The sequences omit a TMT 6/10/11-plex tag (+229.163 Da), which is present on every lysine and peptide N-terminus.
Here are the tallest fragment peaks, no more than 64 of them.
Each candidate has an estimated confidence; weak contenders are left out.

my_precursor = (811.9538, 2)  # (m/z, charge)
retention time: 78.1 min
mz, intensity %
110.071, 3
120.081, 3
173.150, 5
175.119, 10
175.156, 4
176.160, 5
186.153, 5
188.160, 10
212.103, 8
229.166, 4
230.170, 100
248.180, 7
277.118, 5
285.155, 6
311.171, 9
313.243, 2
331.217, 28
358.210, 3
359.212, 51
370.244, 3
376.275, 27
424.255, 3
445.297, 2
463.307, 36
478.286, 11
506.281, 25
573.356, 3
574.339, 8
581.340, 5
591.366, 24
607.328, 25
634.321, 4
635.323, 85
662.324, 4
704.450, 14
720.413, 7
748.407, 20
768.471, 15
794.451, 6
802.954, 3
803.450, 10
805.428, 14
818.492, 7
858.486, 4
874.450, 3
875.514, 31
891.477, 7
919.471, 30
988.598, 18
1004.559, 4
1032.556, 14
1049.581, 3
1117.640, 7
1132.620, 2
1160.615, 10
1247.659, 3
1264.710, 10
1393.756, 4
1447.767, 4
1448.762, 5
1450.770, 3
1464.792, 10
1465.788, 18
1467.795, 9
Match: EFEIGNLQSK [99%]
Elemental formula: C67[13C]8H121N15[15N]2O22 | Error: -9.3 ppm | Matched intensity: 78% | Backbone bonds with an ion: 9 of 9 | Neutral mass: 1621.893 Da | Residues the ladder does not order: none
Marked peaks:
- 230.170: cleaved tag
- 635.323: b3
- 359.212: b1
- 463.307: y2
- 875.514: y6
- 919.471: b6
- 331.217: a1
- 376.275: y1
- 506.281: b2
- 607.328: a3
- 591.366: y3
- 748.407: b4
- 988.598: y7
- 1032.556: b7
- 704.450: y4
- 805.428: b5
- 478.286: a2
- 803.450: prec-NH3²⁺
- 1160.615: b8
- 1264.710: y9
- 574.339: y3-NH3
- 720.413: a4
- 891.477: a6
- 818.492: y5
- 1117.640: y8
- 285.155: internal IGN
- 277.118: internal FE
- 1004.559: a7
- 858.486: y6-NH3
- 573.356: y3-H2O
- 120.081: imm. F
- 802.954: prec-H2O²⁺
- 1132.620: a8
- 445.297: y2-H2O

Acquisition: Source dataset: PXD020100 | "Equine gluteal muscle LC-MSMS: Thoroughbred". The sample under study is from Equus caballus. Snap-frozen gluteus medius lysed in RIPA with protease inhibitors, FASP trypsin digestion, TMT11 labelling, fractionation, 125 min PepMap RSLC nanoLC, Q Exactive HF-X, top-20 HCD (120k MS1, 45k MS2). Sample conditions: strain: Thoroughbred; material: gluteus medius muscle; mixed groups: 5 RER-susceptible and 5 control horses in one TMT11 multiplex. Digestion of the proteins employed trypsin.